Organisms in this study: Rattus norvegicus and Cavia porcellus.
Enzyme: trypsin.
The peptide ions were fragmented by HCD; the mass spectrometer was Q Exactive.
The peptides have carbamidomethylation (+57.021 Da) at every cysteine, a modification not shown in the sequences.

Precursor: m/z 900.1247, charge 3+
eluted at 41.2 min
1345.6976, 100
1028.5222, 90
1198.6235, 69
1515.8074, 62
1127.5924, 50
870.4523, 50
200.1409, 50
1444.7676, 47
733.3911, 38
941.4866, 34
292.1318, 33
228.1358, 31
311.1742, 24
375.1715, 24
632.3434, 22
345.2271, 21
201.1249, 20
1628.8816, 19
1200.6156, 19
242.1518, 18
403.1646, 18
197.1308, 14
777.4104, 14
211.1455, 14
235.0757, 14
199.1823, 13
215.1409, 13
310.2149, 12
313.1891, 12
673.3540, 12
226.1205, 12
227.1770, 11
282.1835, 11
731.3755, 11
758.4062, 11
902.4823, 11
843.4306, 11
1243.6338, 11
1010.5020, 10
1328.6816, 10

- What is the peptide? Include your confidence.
  NLM(ox)SSTEYQIAVFAVSAHTASEGLR (confidence 0.99)

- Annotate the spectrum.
  200.1409 -> a2, 228.1358 -> b2, 235.0757 -> int(M(ox)S), 242.1518 -> int(QI), 292.1318 -> int(YQ), 311.1742 -> b3-CH4SO, 313.1891 -> int(QIA), 345.2271 -> y3, 375.1715 -> b3, 632.3434 -> y6, 673.3540 -> y13 2+, 733.3911 -> y7, 758.4062 -> y15 2+, 870.4523 -> y8, 941.4866 -> y9, 1010.5020 -> y10-H2O, 1028.5222 -> y10, 1127.5924 -> y11, 1198.6235 -> y12, 1328.6816 -> y13-NH3, 1345.6976 -> y13, 1444.7676 -> y14, 1515.8074 -> y15, 1628.8816 -> y16

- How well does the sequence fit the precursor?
  Against the calculated m/z of 900.1096, the error is +16.8 ppm.

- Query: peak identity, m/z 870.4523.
  m/z 870.4523 is labelled y8, which refers to the last 8 residues (HTASEGLR), charge 1+.

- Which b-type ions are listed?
  b2 and b3.

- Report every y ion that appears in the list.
  y3, y6, y7, y8, y9, y10, y11, y12, y13, y14, y15 and y16.